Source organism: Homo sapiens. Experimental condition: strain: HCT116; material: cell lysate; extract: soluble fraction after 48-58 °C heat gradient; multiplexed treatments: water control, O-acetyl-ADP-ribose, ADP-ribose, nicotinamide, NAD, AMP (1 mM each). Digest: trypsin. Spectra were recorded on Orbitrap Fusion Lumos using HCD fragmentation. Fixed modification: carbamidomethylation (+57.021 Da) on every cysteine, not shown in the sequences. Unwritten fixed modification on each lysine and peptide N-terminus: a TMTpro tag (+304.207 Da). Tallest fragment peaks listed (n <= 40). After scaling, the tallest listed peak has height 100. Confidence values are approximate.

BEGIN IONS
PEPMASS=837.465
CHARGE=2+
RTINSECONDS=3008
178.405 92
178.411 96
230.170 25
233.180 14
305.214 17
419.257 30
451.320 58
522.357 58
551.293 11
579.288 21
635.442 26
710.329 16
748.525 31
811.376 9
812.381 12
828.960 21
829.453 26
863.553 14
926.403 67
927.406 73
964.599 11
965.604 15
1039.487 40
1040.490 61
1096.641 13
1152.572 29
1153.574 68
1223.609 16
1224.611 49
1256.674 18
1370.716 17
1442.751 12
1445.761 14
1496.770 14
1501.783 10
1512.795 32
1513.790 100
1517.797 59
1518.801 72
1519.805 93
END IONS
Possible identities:
- NCMTDLLAK (prob. 0.99)
Calculated mass: 1672.9137 Da; Matched intensity: 36%; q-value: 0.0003; Protein match: Receptor expression-enhancing protein 5 (REEP5, Q00765); Stretches of unproven order: none
Peaks accounted for:
- 927.406: b5 13C
- 926.403: b5
- 522.357: y2
- 451.320: y1
- 1039.487: b6
- 748.525: y4
- 419.257: b1
- 1152.572: b7
- 635.442: y3
- 579.288: b2
- 305.214: tag ion
- 710.329: b3
- 1223.609: b8
- 863.553: y5
- 551.293: a2
- 964.599: y6
- 811.376: b4